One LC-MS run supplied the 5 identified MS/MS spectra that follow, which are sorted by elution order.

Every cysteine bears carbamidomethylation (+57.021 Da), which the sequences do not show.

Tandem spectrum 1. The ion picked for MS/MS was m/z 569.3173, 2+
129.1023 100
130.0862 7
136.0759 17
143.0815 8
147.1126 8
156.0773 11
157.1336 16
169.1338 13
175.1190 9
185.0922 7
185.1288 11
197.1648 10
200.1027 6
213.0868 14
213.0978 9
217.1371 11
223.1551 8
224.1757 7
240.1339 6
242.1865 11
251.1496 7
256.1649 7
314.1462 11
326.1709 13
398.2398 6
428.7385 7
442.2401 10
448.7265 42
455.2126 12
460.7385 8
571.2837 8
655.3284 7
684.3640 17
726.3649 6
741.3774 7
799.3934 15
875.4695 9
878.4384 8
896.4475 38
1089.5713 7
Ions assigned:
156.0773 y1
213.0978 y2
314.1462 y3
442.2401 y4
571.2837 y5
684.3640 y6
799.3934 y7
896.4475 y8
448.7265 y8^2+
242.1865 b2
878.4384 y8-H2O
224.1757 b2-H2O
326.1709 LPD internal
455.2126 PDLE internal
Peptide call: KLPDLEKTGH - near certain, 99%
Chemical formula: C50H84N14O16
Monoisotopic mass: 1136.6190 Da
Error: +0.9 ppm

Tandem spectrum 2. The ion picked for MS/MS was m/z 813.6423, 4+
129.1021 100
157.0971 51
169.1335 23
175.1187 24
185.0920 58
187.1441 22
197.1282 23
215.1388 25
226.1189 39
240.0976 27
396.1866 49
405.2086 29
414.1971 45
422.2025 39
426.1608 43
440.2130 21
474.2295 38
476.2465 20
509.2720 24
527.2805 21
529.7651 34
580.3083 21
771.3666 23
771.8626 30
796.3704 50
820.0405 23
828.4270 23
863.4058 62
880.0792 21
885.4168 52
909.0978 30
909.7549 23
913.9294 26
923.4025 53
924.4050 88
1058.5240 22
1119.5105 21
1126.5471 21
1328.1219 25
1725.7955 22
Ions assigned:
405.2086 y4
476.2465 y5
1058.5240 y10
529.7651 y10^2+
771.3666 y15^2+
1725.7955 y17
863.4058 y17^2+
913.9294 y18^2+
820.0405 y24^3+
885.4168 y26^3+
909.0978 y27^3+
185.0920 b2
414.1971 b4
527.2805 b5
396.1866 b4-H2O
509.2720 b5-H2O
580.3083 b6-H2O
157.0971 a2
169.1335 PV-CO internal
187.1441 TL-CO internal
197.1282 PV internal
215.1388 TL internal
226.1189 PQ internal
771.8626 y15^2+ isotope
Peptide call: SPQTLAPVGEDAMKTPSPAAEDAREPEAKGNS - very likely, 90%
Chemical formula: C135H219N39O52S
Monoisotopic mass: 3250.5412 Da
Error: -0.3 ppm

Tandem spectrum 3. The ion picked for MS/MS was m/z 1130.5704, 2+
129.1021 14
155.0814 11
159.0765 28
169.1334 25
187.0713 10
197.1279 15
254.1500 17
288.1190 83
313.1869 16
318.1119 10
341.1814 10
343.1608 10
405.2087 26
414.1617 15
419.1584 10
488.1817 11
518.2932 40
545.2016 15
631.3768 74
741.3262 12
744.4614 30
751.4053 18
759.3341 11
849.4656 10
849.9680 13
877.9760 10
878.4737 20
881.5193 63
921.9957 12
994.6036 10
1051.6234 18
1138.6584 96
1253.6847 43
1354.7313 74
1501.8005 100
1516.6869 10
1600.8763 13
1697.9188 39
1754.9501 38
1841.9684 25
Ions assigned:
405.2087 y3
518.2932 y4
631.3768 y5
744.4614 y6
881.5193 y7
994.6036 y8
1051.6234 y9
1138.6584 y10
1253.6847 y11
1354.7313 y12
1501.8005 y13
751.4053 y13^2+
1600.8763 y14
1697.9188 y15
849.4656 y15^2+
1754.9501 y16
877.9760 y16^2+
1841.9684 y17
159.0765 b2
288.1190 b3
419.1584 b4
759.3341 b8
1516.6869 b15
488.1817 b5-H2O
545.2016 b6-H2O
741.3262 b8-H2O
155.0814 GP internal
169.1334 PV-CO internal
187.0713 GE internal
197.1279 PV internal
254.1500 GPV internal
318.1119 GEM internal
341.1814 SGPV internal
849.9680 y15^2+ isotope
878.4737 y16^2+ isotope
Peptide call: TGEMSGPVFTDSGIHIILRTE - near certain, 99%
Chemical formula: C98H158N26O33S
Monoisotopic mass: 2259.1205 Da
Error: +2.5 ppm

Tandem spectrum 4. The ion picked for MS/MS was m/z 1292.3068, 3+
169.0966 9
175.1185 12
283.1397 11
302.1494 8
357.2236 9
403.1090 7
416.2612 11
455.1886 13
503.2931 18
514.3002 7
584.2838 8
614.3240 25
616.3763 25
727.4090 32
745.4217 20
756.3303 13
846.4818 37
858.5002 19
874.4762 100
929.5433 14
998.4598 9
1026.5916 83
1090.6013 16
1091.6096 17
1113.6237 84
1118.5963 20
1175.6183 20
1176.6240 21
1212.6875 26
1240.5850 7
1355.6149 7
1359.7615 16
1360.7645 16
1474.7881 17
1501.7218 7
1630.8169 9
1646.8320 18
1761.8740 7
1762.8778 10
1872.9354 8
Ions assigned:
175.1185 y1
416.2612 y4
503.2931 y5
616.3763 y6
745.4217 y7
858.5002 y8
929.5433 y9
1026.5916 y10
1113.6237 y11
1212.6875 y12
1359.7615 y13
1474.7881 y14
1646.8320 y16
1761.8740 y17
357.2236 b3
614.3240 b5
727.4090 b6
874.4762 b7
1118.5963 b9
1175.6183 b10
846.4818 a7
1090.6013 a9
169.0966 PA internal
283.1397 PGQ internal
302.1494 PFG internal
403.1090 DGDD internal
455.1886 PGQGD internal
584.2838 PFGPGQ internal
1091.6096 a9 isotope
1176.6240 b10 isotope
1360.7645 y13 isotope
1762.8778 y17 isotope
Peptide call: LSRQELFPFGPGQGDLELEDGDDFVSPALELSGALR - near certain, 99%
Chemical formula: C172H264N44O58
Monoisotopic mass: 3873.9061 Da
Error: -1.9 ppm

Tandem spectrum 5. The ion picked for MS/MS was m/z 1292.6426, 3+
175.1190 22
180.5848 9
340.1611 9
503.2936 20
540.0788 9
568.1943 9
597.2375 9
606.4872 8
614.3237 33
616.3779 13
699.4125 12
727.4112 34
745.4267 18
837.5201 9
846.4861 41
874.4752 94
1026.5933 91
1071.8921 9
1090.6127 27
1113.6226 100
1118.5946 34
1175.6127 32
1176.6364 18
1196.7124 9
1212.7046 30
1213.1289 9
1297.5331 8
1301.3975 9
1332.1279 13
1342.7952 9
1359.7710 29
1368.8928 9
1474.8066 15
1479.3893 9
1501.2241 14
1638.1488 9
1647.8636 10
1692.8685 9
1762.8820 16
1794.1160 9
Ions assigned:
175.1190 y1
503.2936 y5
616.3779 y6
745.4267 y7
1026.5933 y10
1113.6226 y11
1212.7046 y12
1359.7710 y13
1474.8066 y14
1501.2241 y29^2+
614.3237 b5
727.4112 b6
874.4752 b7
1118.5946 b9
1175.6127 b10
1332.1279 b24^2+
699.4125 a6
846.4861 a7
340.1611 GPGQ internal
Peptide call: LSRQELFPFGPGQGDLELEDGDDFVSPALELSGALR with an M+1 precursor - very likely, 90%
Chemical formula: C172H264N44O58
Monoisotopic mass: 3873.9061 Da

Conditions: The material is from Homo sapiens. Experimental condition: clinical group: histologically normal; time: fetal; material: ovary; extract: basic reversed-phase peptide fractionation; method: basic reversed-phase fractionation, LTQ Orbitrap Elite; fraction: 15. The fragmentation method was HCD.